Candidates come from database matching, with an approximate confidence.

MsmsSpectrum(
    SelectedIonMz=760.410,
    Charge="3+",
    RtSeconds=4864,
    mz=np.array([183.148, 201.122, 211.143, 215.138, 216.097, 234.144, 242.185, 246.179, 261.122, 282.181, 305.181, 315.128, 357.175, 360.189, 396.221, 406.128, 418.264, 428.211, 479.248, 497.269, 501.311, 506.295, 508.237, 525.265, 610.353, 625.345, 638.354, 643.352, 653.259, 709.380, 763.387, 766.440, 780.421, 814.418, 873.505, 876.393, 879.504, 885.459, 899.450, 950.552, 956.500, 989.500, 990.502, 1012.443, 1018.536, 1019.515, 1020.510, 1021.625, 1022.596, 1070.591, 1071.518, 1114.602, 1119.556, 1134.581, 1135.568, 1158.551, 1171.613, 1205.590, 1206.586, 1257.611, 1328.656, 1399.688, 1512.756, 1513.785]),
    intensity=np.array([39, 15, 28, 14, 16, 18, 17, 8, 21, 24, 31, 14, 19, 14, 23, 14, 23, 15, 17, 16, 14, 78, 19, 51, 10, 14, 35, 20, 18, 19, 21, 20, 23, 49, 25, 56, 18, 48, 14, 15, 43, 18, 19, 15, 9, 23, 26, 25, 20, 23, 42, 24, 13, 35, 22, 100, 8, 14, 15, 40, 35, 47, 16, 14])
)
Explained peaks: 246.179 = y2 +VK | 506.295 = y4 +PY | 643.352 = y5 +H | 814.418 = y7 +GN | 885.459 = y8 +A | 956.500 = y9 +A | 1071.518 = y10 +D | 1158.551 = y11 +S | 1257.611 = y12 +V | 1328.656 = y13 +A | 1399.688 = y14 +A | 1512.756 = y15 +I | 242.185 = b2 +IK | 766.440 = b7 | 950.552 = b9 +IA | 282.181 = internal PLA | 315.128 = internal ANE | 357.175 = internal NEI | 360.189 = internal PYV | 396.221 = internal PLAN | 428.211 = internal LANE | 525.265 = internal PLANE
Ranked matches: {"IKPLANEIAAVSDAAGNHPYVK via the M+1 peak": "85%"}
Mods: none
Molecular formula: C102H164N28O31
Monoisotopic mass: 2277.2117 Da
Share of listed intensity explained: 46%
Bonds covered: 13 of 21
Protein match: MICOS complex subunit MIC60 (MEDL_49631, A0A8S3TUH2)
Taxon: Mytilus edulis
Residues whose order the peaks leave open: I1-K2, P3-E7, G16-N17, P19-Y20, V21-K22

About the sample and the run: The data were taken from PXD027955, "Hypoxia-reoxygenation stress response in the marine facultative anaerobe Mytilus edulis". Sampled organism(s): Mytilus edulis. Experimental condition: material: digestive gland mitochondria; extract: phosphoprotein enrichment; treatment: hypoxia-reoxygenation (10 min anoxia, 15 min reoxygenation). Enzyme: trypsin. Instrument of acquisition: Q Exactive.